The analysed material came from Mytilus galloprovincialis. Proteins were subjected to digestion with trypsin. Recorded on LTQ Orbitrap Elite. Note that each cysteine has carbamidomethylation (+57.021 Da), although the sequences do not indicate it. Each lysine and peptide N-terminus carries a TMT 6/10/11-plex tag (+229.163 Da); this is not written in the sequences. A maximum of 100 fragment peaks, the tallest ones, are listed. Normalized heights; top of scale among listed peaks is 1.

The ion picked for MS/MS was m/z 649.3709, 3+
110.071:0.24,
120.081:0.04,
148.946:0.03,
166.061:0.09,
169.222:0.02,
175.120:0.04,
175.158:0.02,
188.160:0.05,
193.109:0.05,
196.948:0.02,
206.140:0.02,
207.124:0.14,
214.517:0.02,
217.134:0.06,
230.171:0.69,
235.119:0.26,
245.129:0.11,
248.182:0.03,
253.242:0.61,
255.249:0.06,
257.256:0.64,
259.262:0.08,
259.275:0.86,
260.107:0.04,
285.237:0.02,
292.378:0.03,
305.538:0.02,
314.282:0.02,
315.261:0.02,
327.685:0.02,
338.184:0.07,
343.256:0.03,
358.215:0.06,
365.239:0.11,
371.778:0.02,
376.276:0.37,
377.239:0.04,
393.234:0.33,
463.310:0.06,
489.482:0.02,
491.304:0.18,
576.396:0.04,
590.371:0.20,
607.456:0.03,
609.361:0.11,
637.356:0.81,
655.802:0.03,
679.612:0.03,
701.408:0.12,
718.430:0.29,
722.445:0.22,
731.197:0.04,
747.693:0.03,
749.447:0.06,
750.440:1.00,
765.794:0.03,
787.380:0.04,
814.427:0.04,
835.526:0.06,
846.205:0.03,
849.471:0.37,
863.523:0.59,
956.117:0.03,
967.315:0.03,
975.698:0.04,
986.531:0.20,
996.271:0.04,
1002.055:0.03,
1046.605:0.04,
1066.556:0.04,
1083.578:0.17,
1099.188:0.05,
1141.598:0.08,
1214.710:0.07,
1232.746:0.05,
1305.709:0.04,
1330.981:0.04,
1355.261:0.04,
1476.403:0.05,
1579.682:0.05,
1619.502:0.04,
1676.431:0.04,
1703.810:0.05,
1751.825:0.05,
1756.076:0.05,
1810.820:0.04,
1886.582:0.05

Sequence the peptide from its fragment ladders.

Precursor at m/z 649.3709 and 3+, hence neutral mass 1945.091 Da.

The y ladder begins at 19.018 (water plus a proton) and is read from the C-terminus:
y1 376.276: +357.258 = K(+229.16)
y2 491.304: +115.028 = D
y3 590.371: +99.067 = V
y4 718.430: +128.059 = Q
y5 849.471: +131.041 = M
y6 986.531: +137.060 = H
y7 1083.578: +97.047 = P
From the last y ion to the intact peptide (MH+): 862.52 = a stretch that the mass alone does not identify

With a proton (1.007) as the starting point, the b ladder from the N-terminus reads:
b1 393.234: +392.227 = Y with the terminal +229.16
b3 637.356: +244.122 = a gap (could be F + P, or L/I + M, in either order)
b4 750.440: +113.084 = L/I
b5 863.523: +113.083 = L/I

What the steps support is Y(244.122 Da)LLPHMQVDK; they leave the rest open. Read L as L or I.

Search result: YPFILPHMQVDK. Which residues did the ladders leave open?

244.122 Da is PF, whose residues add up to 244.121.
Total: 1945.090 Da calculated, 1945.091 Da from the precursor.

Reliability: 0.99
Fragment matches: imm. H = 110.071, imm. F = 120.081, internal PH-CO = 207.124, internal PF-CO = 217.134, intact tag = 230.171, internal PH = 235.119, internal PF = 245.129, internal MQ = 260.107, internal PFI = 358.215, a_1 = 365.239, y_1 = 376.276, b_1 = 393.234, y_2 = 491.304, y_3 = 590.371, a_3 = 609.361, b_3 = 637.356, y_4-NH3 = 701.408, y_4 = 718.430, a_4 = 722.445, b_4 = 750.440, a_5 = 835.526, y_5 = 849.471, b_5 = 863.523, y_6 = 986.531, y_7-NH3 = 1066.556, y_7 = 1083.578